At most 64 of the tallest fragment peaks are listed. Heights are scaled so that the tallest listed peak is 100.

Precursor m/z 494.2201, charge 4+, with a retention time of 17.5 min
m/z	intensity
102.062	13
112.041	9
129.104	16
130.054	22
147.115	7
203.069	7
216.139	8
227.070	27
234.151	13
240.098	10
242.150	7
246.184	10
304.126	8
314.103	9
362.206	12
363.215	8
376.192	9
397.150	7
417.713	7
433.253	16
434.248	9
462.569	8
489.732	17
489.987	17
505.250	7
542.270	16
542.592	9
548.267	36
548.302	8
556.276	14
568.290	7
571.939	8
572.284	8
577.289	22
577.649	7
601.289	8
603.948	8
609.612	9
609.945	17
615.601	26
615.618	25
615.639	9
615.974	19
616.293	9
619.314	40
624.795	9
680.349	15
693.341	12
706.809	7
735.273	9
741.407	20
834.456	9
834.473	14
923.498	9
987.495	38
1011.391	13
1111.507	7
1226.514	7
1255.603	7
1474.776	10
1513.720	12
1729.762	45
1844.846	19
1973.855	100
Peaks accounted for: y1 +K = 147.115, y2 +S = 234.151, y4 +GA = 362.206, y5 +A = 433.253, y6 +D = 548.267, y7 +A = 619.314, y9 +SK = 834.456, y9(2+) = 417.713, y14 = 1513.720, y14(3+) = 505.250, y16 +SE = 1729.762, y16(3+) = 577.289, y17 +D = 1844.846, y17(3+) = 615.601, b1 +(ac)-S = 130.054, b8 = 1011.391, b17(3+) = 609.945, y1-H2O = 129.104, y2-H2O = 216.139, y7-H2O = 601.289, b2-H2O = 227.070, b3-H2O = 314.103, a3 = 304.126, prec-H2O(4+) = 489.732, prec-NH3(4+) = 489.987, prec = 1973.855, y5 M+1 = 434.248
Interpretation: (ac)-SDSEEHHFESKADAGASK, very strong
Modified residues: acetylation on the N-terminus
Elemental formula: C81H120N24O34
Error: +5.8 ppm
Observed mass: 1972.851 Da
Residues the ladder does not order: S3-E4, E5-F8, S10-K11, G15-A16

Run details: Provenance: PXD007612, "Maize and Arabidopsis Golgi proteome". Organisms in this study: Arabidopsis thaliana and Zea mays. Sucrose-gradient flotation centrifugation of membranes, optional free-flow electrophoresis fractionation, acetone precipitation, overnight trypsin digestion; nanoLC on C18 ChromXP trap and analytical columns (120 min) coupled to a TripleTOF 5600 plus. The digestion used trypsin. MS used: TripleTOF 5600.